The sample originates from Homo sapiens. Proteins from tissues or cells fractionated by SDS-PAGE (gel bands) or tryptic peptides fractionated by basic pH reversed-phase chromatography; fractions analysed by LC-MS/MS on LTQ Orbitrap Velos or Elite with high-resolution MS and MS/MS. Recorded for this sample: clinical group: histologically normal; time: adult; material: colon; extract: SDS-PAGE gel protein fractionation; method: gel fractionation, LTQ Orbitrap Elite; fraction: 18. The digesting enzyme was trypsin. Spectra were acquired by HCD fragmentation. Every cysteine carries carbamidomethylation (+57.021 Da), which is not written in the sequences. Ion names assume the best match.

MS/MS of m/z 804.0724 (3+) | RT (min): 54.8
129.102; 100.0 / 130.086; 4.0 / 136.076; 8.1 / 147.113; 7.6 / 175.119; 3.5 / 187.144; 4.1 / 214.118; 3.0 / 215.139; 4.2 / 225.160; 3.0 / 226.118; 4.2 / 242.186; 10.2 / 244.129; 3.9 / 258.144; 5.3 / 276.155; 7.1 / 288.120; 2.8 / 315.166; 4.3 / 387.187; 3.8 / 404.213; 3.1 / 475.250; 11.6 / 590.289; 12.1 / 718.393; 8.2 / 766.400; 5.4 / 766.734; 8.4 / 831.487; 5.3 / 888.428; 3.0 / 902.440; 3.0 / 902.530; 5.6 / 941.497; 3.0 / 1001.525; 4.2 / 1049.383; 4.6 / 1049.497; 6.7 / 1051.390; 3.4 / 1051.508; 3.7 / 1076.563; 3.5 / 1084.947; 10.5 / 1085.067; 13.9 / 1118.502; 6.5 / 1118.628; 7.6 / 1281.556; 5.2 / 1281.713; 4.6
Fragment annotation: y1 = 147.113, y2 = 276.155, y3 = 404.213, y4 = 475.250, b2 = 242.186, b7^2+ = 387.187, y1-H2O = 129.102, y1-NH3 = 130.086, y2-H2O = 258.144, b2-NH3 = 225.160, int. GTE = 288.120, int. KDA = 315.166, imm(Y) = 136.076
Sequence: LKGTEDELDKYSEALKDAQEK
Confidence: 90%
Close rivals: n/a
Mods: none
Monoisotopic mass: 2409.1911 Da
Precursor error: +1.8 ppm
Intensity explained: 53%
Observed mass: 2409.195 Da
Order not fixed by the main ion series: L1-K2, G3-E7, L8-D17